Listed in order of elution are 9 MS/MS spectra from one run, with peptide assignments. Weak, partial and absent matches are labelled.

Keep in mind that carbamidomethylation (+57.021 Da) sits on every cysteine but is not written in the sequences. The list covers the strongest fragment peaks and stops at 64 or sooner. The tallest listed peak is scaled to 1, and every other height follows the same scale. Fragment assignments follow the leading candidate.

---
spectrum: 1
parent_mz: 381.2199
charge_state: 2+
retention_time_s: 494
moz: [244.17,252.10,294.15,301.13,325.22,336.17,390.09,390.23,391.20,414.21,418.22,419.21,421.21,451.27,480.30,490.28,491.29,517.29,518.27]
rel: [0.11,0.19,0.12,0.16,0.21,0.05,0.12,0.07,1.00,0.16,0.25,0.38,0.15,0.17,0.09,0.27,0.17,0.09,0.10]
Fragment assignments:
244.17  y2
480.30  y4
419.21  b4
518.27  b5
325.22  y3-H2O
490.28  a5
Top hit: [Gln->pyro-Glu]-QIGHVPK
ID confidence: confident, 99%
Next best: none
Molecular formula: C35H56N10O9
Mass error: +2.7 ppm
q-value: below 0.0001
Order taken from the database: Q1-G3, P6-K7

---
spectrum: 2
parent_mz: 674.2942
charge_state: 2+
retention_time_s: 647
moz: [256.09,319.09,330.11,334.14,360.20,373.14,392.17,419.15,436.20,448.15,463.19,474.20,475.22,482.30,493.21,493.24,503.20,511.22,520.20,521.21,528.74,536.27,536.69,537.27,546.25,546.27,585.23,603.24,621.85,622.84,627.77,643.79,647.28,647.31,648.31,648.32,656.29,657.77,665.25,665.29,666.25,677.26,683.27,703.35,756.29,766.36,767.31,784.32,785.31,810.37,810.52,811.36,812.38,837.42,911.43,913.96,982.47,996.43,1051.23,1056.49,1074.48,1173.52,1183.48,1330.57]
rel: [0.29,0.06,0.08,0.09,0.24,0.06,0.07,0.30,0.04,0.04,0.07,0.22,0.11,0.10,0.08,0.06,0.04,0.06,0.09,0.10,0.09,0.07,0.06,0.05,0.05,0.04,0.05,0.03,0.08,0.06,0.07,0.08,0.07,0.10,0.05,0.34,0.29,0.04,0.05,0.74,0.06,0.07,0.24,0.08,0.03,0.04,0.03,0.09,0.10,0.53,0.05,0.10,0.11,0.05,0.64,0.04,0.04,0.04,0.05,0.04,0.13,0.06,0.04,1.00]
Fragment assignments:
360.20  y3
475.22  y4
546.27  y5
647.31  y6
810.37  y7
911.43  y8
1074.48  y9
1056.49  y9-H2O
528.74  y9-H2O 2+
256.09  b3-H2O
419.15  b4-H2O
520.20  b5-H2O
683.27  b6-H2O
784.32  b7-H2O
665.29  prec-H2O 2+
Top hit: GTDYTYTADGQR
ID confidence: confident, 99%
Next best: none
Molecular formula: C56H82N16O23
Mass error: -0.0 ppm
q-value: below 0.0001
Order taken from the database: G1-D3, G10-R12

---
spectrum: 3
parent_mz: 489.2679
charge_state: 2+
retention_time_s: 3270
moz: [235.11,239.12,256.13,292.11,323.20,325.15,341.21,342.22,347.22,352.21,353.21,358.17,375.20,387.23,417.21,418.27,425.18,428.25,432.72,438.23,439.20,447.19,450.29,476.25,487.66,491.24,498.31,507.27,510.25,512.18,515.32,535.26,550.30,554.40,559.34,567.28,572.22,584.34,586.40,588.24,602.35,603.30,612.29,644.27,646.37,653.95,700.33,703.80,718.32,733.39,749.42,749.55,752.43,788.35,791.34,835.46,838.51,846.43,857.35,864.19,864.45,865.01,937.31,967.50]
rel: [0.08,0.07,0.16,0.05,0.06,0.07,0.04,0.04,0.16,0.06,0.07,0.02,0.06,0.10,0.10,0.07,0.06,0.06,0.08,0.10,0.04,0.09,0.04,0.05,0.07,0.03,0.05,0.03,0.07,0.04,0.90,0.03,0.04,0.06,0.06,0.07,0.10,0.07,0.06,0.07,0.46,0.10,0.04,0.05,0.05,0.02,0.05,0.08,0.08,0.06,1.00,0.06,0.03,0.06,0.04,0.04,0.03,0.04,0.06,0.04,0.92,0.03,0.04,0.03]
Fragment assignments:
347.22  y3
418.27  y4
515.32  y5
602.35  y6
749.42  y7
864.45  y8
432.72  y8 2+
584.34  y6-H2O
846.43  y8-H2O
358.17  b3-H2O
700.33  b7-H2O
256.13  internal SPA
447.19  internal DFSP
Top hit: LDFSPASIK
ID confidence: confident, 99%
Next best: none
Molecular formula: C45H72N10O14
Mass error: -1.7 ppm
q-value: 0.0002
Order taken from the database: S7-K9

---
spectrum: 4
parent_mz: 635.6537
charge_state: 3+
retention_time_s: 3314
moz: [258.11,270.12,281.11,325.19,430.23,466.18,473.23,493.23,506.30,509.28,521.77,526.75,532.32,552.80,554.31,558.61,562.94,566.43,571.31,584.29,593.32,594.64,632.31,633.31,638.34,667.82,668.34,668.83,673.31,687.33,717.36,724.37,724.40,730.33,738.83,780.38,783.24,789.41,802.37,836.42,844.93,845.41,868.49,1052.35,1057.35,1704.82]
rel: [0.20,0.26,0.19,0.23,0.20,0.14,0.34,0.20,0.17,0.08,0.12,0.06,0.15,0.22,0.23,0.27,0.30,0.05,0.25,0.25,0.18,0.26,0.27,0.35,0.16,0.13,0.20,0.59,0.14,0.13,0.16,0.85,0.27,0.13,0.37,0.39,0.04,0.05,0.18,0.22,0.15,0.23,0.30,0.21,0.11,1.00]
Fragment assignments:
802.37  y6
526.75  y8 2+
632.31  y10 2+
667.82  y11 2+
724.37  y12 2+
1704.82  y14
571.31  b5
836.42  b8-NH3
Top hit: SIEQIAPNHIMIMHDR
ID confidence: fairly confident, 90%
Next best: none
Molecular formula: C81H133N25O24S2
Mass error: -0.2 ppm
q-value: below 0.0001
Order taken from the database: S1-I2, E3-Q4, P7-N8, H9-I10, M11-R16

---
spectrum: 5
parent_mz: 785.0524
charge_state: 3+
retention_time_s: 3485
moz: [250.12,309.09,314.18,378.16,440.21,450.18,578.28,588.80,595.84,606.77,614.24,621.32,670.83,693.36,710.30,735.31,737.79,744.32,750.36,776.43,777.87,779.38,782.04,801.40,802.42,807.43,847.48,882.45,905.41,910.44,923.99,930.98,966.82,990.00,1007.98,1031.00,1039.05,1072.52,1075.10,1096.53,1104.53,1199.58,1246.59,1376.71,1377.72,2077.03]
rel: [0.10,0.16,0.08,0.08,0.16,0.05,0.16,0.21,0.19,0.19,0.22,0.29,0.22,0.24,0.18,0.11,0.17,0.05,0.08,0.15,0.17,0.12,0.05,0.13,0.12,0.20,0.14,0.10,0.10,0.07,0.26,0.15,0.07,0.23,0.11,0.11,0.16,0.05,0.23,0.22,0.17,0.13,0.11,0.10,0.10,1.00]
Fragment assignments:
776.43  y7
847.48  y8
595.84  y11 2+
1376.71  y13
930.98  y17 2+
2077.03  y19
378.16  b3
735.31  b6
801.40  y15-NH3 2+
779.38  prec-NH3 3+
314.18  internal ANK
1377.72  y13 isotope
Top hit: FETDLEQNDANKTAANISFPK
ID confidence: fairly confident, 90%
Next best: none
Molecular formula: C102H157N27O37
Mass error: +5.1 ppm
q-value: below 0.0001
Order taken from the database: F1-E2, L5-E6, Q7-N8, D9-A10, N11-T13, A15-K21

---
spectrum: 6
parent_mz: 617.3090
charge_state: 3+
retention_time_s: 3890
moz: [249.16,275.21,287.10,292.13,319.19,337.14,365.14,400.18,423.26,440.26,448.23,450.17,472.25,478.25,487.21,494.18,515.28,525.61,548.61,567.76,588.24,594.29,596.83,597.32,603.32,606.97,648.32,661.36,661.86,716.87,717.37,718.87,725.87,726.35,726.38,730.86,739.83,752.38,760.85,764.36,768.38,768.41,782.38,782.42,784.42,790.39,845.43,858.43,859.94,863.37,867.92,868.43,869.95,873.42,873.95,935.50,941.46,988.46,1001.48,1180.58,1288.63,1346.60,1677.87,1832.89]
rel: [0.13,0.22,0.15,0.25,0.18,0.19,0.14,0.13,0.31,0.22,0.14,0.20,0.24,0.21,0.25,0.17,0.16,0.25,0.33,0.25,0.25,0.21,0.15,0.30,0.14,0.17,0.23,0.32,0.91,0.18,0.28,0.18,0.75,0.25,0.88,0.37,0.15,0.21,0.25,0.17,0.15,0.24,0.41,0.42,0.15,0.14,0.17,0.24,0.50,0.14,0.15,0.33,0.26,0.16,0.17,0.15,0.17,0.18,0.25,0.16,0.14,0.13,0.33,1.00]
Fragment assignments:
423.26  y3
596.83  y10 2+
661.36  y11 2+
725.87  y12 2+
782.42  y13 2+
1677.87  y14
287.10  b3
400.18  b4
941.46  b9
764.36  y6-NH3
716.87  y12-H2O 2+
717.37  y12-NH3 2+
648.32  b12-NH3 2+
487.21  internal KNED
726.38  y12 2+ isotope
Top hit: DGNLEEAVLKNEDYIK
ID confidence: fairly confident, 90%
Next best: none
Molecular formula: C80H128N20O30
Mass error: -2.9 ppm
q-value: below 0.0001
Order taken from the database: D1-G2, A7-L9, K10-D13, Y14-K16

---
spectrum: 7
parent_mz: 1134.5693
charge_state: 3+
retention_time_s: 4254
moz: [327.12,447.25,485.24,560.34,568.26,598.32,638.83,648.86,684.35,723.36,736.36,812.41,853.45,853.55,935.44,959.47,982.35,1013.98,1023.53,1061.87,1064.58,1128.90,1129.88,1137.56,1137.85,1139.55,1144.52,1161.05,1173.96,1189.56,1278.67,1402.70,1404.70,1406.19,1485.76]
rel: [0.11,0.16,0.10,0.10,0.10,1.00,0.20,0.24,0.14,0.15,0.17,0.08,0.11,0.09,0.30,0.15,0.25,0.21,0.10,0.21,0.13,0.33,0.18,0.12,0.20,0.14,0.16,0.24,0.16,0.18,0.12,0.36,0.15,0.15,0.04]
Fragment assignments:
447.25  y4
560.34  y5
1137.56  y10
1402.70  y28 2+
485.24  b5
598.32  b6
1064.58  b11
1161.05  y23-NH3 2+
1128.90  prec-NH3 3+
Top hit: TTGQPIPGVNVNVQGAPNGASTGFDGNYQLSNVK
ID confidence: tentative, 60%
Next best: anything else [tentative, 40%]

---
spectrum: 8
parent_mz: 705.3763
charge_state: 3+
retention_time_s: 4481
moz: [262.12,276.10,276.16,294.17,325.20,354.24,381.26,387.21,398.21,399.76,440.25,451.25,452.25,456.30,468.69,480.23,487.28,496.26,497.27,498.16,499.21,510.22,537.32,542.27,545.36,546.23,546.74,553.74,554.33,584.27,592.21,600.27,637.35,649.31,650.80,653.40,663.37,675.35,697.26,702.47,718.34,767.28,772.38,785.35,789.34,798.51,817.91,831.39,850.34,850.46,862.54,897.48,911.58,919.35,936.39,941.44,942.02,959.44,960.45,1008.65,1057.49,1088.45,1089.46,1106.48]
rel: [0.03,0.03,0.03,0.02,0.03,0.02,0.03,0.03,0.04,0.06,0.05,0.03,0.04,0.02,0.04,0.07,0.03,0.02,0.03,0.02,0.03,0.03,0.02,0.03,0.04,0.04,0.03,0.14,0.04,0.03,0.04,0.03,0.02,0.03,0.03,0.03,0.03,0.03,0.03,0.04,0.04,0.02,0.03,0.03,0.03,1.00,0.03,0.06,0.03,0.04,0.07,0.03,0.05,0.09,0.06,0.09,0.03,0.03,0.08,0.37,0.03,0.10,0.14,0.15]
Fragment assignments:
798.51  y8
399.76  y8 2+
456.30  y9 2+
1008.65  y10
831.39  b9
959.44  b11
1106.48  b12
398.21  b5-H2O
497.27  b6-H2O
941.44  b11-H2O
1089.46  b12-NH3
276.10  internal AGM[Oxidation]
440.25  internal PGVSV
Top hit: AVSGTVSDNAGM[Oxidation]PLPGVSVLVK
ID confidence: fairly confident, 90%
Next best: none
Molecular formula: C91H156N24O31S
Mass error: -0.9 ppm
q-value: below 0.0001
Order taken from the database: A1-N9, A10-G11, P15-K22

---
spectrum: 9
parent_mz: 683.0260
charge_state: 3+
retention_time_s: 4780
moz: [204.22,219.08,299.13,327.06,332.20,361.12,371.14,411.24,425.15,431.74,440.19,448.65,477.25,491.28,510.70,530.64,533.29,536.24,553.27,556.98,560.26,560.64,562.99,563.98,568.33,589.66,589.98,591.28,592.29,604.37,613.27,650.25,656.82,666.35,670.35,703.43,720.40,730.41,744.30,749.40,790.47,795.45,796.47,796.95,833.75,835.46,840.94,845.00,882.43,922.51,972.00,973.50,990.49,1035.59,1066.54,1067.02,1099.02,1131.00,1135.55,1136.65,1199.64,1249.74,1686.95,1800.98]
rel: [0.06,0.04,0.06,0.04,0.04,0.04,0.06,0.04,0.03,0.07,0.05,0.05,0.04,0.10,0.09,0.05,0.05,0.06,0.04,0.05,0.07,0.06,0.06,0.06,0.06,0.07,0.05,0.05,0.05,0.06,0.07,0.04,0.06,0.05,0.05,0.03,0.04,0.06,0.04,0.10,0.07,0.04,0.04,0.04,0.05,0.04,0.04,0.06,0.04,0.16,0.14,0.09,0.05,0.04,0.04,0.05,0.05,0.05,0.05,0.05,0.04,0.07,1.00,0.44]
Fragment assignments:
491.28  y4
604.37  y5
703.43  y6
790.47  y7
568.33  y10 2+
795.45  y14 2+
1686.95  y15
1800.98  y16
361.12  b3
835.46  y15-NH3 2+
219.08  a2
440.19  internal NPNN
Top hit: DMNPNNIITLMSVLKESK
ID confidence: fairly confident, 90%
Next best: none
Molecular formula: C87H151N23O29S2
Mass error: +3.5 ppm
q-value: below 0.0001
Order taken from the database: D1-M2, N5-I8, T9-M11, K15-K18

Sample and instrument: Material from Flavobacterium johnsoniae was analysed. Protease used: trypsin. MS instrument: timsTOF Pro.